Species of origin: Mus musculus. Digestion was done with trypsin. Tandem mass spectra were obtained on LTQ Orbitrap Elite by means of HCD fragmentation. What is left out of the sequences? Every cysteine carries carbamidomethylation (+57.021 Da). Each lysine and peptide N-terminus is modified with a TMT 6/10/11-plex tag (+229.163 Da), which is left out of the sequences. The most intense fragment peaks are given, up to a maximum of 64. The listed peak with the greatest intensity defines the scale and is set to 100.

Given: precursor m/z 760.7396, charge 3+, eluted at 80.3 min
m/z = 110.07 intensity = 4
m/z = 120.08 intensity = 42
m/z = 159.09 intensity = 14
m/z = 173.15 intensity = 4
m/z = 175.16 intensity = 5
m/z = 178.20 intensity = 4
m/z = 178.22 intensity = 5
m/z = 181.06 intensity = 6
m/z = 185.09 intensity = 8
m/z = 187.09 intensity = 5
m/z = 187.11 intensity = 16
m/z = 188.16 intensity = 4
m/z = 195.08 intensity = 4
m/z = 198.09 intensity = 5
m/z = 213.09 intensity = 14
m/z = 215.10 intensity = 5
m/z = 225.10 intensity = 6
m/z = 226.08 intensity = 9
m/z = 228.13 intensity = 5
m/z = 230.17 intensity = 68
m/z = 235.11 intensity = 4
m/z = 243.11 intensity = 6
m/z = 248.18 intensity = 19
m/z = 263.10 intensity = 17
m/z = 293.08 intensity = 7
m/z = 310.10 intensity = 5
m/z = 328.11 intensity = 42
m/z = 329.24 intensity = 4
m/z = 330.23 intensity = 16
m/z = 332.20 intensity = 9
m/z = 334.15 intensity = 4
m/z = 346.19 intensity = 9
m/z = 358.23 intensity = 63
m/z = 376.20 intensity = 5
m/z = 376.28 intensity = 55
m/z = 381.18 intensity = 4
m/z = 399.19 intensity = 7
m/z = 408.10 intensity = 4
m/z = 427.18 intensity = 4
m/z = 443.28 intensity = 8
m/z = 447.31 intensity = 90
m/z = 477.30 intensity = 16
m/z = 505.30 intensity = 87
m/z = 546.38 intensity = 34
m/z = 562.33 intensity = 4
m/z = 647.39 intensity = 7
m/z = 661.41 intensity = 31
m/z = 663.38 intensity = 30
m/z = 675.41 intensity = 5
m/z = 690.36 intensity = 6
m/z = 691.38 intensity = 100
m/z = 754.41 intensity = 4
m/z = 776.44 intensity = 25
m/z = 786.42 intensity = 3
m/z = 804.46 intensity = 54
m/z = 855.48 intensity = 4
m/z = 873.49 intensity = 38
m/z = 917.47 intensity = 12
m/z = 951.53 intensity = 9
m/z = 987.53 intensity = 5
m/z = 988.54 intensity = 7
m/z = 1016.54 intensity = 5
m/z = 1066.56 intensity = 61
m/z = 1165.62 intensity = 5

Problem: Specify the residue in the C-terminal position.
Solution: Lysine (K)

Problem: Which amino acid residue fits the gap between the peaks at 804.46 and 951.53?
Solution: Subtraction gives 147.07, which matches the residue mass of phenylalanine (F) (147.07).

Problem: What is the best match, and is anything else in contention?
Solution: QFWIFDVQNPDDVAK
Reliability: very strong

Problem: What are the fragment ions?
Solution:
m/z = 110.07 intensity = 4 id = ?
m/z = 120.08 intensity = 42 id = immonium F
m/z = 159.09 intensity = 14 id = immonium W
m/z = 173.15 intensity = 4 id = ?
m/z = 175.16 intensity = 5 id = ?
m/z = 178.20 intensity = 4 id = ?
m/z = 178.22 intensity = 5 id = ?
m/z = 181.06 intensity = 6 id = ?
m/z = 185.09 intensity = 8 id = int PD-28
m/z = 187.09 intensity = 5 id = ?
m/z = 187.11 intensity = 16 id = int DV-28
m/z = 188.16 intensity = 4 id = ?
m/z = 195.08 intensity = 4 id = ?
m/z = 198.09 intensity = 5 id = ?
m/z = 213.09 intensity = 14 id = int PD
m/z = 215.10 intensity = 5 id = int DV
m/z = 225.10 intensity = 6 id = ?
m/z = 226.08 intensity = 9 id = ?
m/z = 228.13 intensity = 5 id = int VQ
m/z = 230.17 intensity = 68 id = tag ion
m/z = 235.11 intensity = 4 id = int FD-28
m/z = 243.11 intensity = 6 id = int QN
m/z = 248.18 intensity = 19 id = ?
m/z = 263.10 intensity = 17 id = int FD
m/z = 293.08 intensity = 7 id = ?
m/z = 310.10 intensity = 5 id = ?
m/z = 328.11 intensity = 42 id = int PDD
m/z = 329.24 intensity = 4 id = ?
m/z = 330.23 intensity = 16 id = a1
m/z = 332.20 intensity = 9 id = ?
m/z = 334.15 intensity = 4 id = int FW
m/z = 346.19 intensity = 9 id = ?
m/z = 358.23 intensity = 63 id = b1
m/z = 376.20 intensity = 5 id = ?
m/z = 376.28 intensity = 55 id = y1
m/z = 381.18 intensity = 4 id = ?
m/z = 399.19 intensity = 7 id = ?
m/z = 408.10 intensity = 4 id = ?
m/z = 427.18 intensity = 4 id = int PDDV
m/z = 443.28 intensity = 8 id = ?
m/z = 447.31 intensity = 90 id = y2
m/z = 477.30 intensity = 16 id = a2
m/z = 505.30 intensity = 87 id = b2
m/z = 546.38 intensity = 34 id = y3
m/z = 562.33 intensity = 4 id = ?
m/z = 647.39 intensity = 7 id = ?
m/z = 661.41 intensity = 31 id = y4
m/z = 663.38 intensity = 30 id = a3
m/z = 675.41 intensity = 5 id = ?
m/z = 690.36 intensity = 6 id = ?
m/z = 691.38 intensity = 100 id = b3
m/z = 754.41 intensity = 4 id = ?
m/z = 776.44 intensity = 25 id = y5
m/z = 786.42 intensity = 3 id = y12-18^2
m/z = 804.46 intensity = 54 id = b4
m/z = 855.48 intensity = 4 id = y6-18
m/z = 873.49 intensity = 38 id = y6
m/z = 917.47 intensity = 12 id = ?
m/z = 951.53 intensity = 9 id = b5
m/z = 987.53 intensity = 5 id = y7
m/z = 988.54 intensity = 7 id = y7 13C
m/z = 1016.54 intensity = 5 id = ?
m/z = 1066.56 intensity = 61 id = b6
m/z = 1165.62 intensity = 5 id = b7

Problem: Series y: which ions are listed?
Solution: y1, y2, y3, y4, y5, y6 and y7.

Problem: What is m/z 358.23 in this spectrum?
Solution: m/z 358.23 is labelled b1, which refers to the first residue (Q), charge 1+.